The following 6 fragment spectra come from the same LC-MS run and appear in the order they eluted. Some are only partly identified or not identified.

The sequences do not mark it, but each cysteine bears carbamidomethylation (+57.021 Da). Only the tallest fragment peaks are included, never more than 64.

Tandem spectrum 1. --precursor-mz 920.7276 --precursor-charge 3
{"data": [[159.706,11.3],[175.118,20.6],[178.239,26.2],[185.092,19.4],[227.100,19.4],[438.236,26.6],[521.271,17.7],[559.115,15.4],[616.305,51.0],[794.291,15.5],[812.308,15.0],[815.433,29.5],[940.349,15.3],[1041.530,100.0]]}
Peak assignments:
y1 175.118
b2 185.092
internal EP 227.100
y9++ 521.271
y5 616.305
y7 815.433
y9 1041.530
Best candidate: SPLKESCDS(+79.97)S(+79.97)PGLAEPEAKPQESR via the M+1 peak - 20% or SPLKES(+79.97)CDSS(+79.97)PGLAEPEAKPQESR via the M+1 peak - 20% or S(+79.97)PLKESCDSS(+79.97)PGLAEPEAKPQESR via the M+1 peak - 5% or SPLKES(+79.97)CDS(+79.97)SPGLAEPEAKPQESR via the M+1 peak - 5% or something else - 50%

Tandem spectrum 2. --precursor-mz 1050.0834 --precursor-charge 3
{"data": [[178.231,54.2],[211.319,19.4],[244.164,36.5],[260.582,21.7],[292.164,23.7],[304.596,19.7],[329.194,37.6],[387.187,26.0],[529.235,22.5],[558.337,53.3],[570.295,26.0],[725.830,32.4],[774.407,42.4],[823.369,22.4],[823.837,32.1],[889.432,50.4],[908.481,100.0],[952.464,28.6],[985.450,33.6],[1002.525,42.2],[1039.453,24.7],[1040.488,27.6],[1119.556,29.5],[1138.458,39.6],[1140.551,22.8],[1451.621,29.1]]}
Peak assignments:
y3 329.194
b4 387.187
y5 558.337
y10++ 570.295
y7 774.407
y8 889.432
y9 1002.525
Best candidate: LDSAVYKS(+79.97)DDS(+79.97)S(+79.97)DEGSLHIDTDTKPGR - 10% or LDSAVYKS(+79.97)DDSS(+79.97)DEGS(+79.97)LHIDTDTKPGR - 10% or LDSAVYKS(+79.97)DDS(+79.97)SDEGS(+79.97)LHIDTDTKPGR - 10% or LDSAVY(+79.97)KS(+79.97)DDSS(+79.97)DEGSLHIDTDTKPGR - 10% or something else - 60%

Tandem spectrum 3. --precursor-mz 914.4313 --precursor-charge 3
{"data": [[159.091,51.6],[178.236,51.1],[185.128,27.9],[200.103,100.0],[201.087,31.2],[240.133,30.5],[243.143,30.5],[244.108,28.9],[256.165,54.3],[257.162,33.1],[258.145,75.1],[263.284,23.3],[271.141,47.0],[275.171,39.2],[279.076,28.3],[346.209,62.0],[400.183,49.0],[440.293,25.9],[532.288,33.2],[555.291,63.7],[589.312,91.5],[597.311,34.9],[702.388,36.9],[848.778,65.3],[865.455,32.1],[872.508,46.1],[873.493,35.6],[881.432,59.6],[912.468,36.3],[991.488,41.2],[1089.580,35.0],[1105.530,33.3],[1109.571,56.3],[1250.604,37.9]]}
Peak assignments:
Imm-W 159.091
b3 200.103
internal AE 201.087
a4 243.143
internal GW 244.108
y2-H2O 257.162
y2-NH3 258.145
b4 271.141
y2 275.171
y3 346.209
b5 400.183
y4 532.288
b11-H3PO4++ 555.291
y5 589.312
y6 702.388
y8 872.508
precursor-H3PO4+++ 881.432
b11-H3PO4 1109.571
y23-H3PO4++ 1250.604
Best candidate: AAGAELKDRQS(+79.97)PSTCSEGLLGWAQK via the M+1 peak - 85% or something else - 15%

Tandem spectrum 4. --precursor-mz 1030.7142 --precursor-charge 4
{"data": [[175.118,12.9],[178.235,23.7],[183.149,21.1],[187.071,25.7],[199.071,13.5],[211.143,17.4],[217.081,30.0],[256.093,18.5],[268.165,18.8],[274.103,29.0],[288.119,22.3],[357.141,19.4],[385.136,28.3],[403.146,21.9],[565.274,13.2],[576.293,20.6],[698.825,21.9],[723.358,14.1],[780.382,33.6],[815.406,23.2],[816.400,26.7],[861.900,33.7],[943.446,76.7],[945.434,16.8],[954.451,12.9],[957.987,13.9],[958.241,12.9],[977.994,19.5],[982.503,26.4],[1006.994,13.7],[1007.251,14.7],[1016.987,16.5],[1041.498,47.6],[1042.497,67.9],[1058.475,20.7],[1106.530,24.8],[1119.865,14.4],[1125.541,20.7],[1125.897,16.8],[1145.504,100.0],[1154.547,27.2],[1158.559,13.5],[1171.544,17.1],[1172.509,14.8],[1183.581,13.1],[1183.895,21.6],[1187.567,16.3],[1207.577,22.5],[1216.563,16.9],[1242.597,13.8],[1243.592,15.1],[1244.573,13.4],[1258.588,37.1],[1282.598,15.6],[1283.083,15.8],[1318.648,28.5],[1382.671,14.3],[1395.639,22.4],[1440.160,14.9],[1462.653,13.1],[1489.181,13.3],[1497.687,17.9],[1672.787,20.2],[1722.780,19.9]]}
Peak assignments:
y1 175.118
internal PL-CO 183.149
b2 187.071
internal SE-H2O 199.071
internal PL 211.143
internal SE 217.081
b3-H2O 256.093
internal GPL 268.165
b3 274.103
internal SEA 288.119
b4-H2O 385.136
b4 403.146
y6 576.293
y7 723.358
y8 780.382
y16++ 861.900
y9 943.446
y19-H3PO4++ 1016.987
b21-H2O++ 1042.497
y10 1058.475
y11 1145.504
y12 1258.588
y36+++ 1282.598
y13 1395.639
y16 1722.780
Best candidate: ADSEASSGPLLDDKASSKNDLQS(+79.97)PTEHISDYGFGGVMGR via the M+1 peak - 55% or ADSEASSGPLLDDKASSKN(+0.98)DLQS(+79.97)PTEHISDYGFGGVMGR - 15% or ADSEASSGPLLDDKASS(+79.97)KNDLQSPTEHISDYGFGGVMGR via the M+1 peak - 10% or ADSEASSGPLLDDKAS(+79.97)SKNDLQSPTEHISDYGFGGVMGR via the M+1 peak - 5% or something else - 15%

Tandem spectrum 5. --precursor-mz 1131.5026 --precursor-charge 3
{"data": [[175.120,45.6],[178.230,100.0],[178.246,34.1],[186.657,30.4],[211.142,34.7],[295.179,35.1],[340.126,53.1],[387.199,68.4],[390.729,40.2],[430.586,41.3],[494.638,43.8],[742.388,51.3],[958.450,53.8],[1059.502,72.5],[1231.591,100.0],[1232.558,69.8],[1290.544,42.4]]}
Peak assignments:
y1 175.120
y3 387.199
y7 742.388
y9 958.450
y10 1059.502
y12 1231.591
Best candidate: SSDAS(+79.97)SESVQTVSQMEVQSLTATSEAANVPDR via the M+1 peak - 10% or S(+79.97)SDASSESVQTVSQMEVQSLTATSEAANVPDR via the M+1 peak - 10% or SSDASSESVQTVSQMEVQS(+79.97)LTATSEAANVPDR via the M+1 peak - 10% or SS(+79.97)DASSESVQTVSQMEVQSLTATSEAANVPDR via the M+1 peak - 10% or something else - 60%

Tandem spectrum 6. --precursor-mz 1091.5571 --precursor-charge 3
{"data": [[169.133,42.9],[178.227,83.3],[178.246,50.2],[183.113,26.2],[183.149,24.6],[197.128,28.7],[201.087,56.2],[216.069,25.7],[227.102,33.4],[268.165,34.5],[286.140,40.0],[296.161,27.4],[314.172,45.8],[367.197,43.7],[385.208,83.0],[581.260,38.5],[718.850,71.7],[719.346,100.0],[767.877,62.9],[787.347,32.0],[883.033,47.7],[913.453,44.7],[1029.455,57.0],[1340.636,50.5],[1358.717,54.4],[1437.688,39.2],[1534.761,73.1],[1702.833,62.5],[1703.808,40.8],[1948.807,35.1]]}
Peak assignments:
internal PV-CO 169.133
internal PV 197.128
b2 201.087
internal IGD 286.140
b3-H2O 296.161
b3 314.172
b4-H2O 367.197
b4 385.208
y12++ 719.346
y13++ 767.877
y8 1029.455
y11 1340.636
y12 1437.688
y13 1534.761
y15 1702.833
Best candidate: EALAIIGDINTATVSTPAPPPVDDSWLQ(+0.98)HSR - 75% or something else - 25%

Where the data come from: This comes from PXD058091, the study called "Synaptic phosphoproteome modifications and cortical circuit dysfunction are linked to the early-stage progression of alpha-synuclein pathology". Biological source: Mus musculus. The sample: strain: C57; material: sensorimotor cortex homogenate; treatment: alpha-synuclein preformed fibrils; time: 3 months post-injection; extract: phosphopeptide enrichment (PolyMAC). Protease used: trypsin. Instrument: Orbitrap Fusion Lumos, HCD.